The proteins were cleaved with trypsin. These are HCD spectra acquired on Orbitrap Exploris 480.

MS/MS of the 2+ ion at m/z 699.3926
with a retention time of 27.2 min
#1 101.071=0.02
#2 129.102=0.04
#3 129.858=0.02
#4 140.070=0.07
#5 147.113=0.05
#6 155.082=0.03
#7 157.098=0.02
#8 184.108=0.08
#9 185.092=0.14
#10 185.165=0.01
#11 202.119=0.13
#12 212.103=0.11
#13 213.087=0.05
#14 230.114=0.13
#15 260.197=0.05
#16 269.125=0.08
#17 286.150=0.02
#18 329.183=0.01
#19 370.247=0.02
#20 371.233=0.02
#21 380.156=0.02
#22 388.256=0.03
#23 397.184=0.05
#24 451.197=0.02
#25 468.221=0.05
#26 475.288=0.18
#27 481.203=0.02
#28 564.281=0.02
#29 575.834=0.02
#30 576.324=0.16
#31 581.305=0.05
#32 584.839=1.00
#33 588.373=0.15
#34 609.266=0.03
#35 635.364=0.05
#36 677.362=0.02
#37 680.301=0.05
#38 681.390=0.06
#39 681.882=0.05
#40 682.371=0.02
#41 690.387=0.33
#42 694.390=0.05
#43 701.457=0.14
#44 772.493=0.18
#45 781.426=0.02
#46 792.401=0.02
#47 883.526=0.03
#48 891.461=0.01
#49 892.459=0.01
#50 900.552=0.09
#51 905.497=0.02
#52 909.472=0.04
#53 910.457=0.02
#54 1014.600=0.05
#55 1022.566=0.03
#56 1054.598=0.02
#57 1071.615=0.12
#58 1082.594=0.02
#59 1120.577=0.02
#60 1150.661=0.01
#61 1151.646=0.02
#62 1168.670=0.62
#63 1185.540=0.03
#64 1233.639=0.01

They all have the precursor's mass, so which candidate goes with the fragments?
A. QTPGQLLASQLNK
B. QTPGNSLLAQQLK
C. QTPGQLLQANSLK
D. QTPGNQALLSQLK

Candidate D.

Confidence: 0.99
Annotation: y1+ at 147.113 | y2+ at 260.197 | y3+ at 388.256 | y4+ at 475.288 | y5+ at 588.373 | y6+ at 701.457 | y7+ at 772.493 | y8+ at 900.552 | y9+ at 1014.600 | y10+ at 1071.615 | y11+ at 1168.670 | y11++ at 584.839 | y12++ at 635.364 | b2+ at 230.114 | y1-H2O+ at 129.102 | y3-H2O+ at 370.247 | y3-NH3+ at 371.233 | y8-NH3+ at 883.526 | y10-NH3+ at 1054.598 | y11-H2O+ at 1150.661 | y11-NH3+ at 1151.646 | y11-H2O++ at 575.834 | y11-NH3++ at 576.324 | b2-H2O+ at 212.103 | b2-NH3+ at 213.087 | b5-NH3+ at 481.203 | b6-NH3+ at 609.266 | b7-NH3+ at 680.301 | b8-H2O+ at 792.401 | b11-H2O+ at 1120.577 | a1+ at 101.071 | a2+ at 202.119 | parent-H2O++ at 690.387 | int PG at 155.082 | int PGN at 269.125 | int LSQ at 329.183 | int PGNQ at 397.184 | int PGNQA at 468.221 | int PGNQAL at 581.305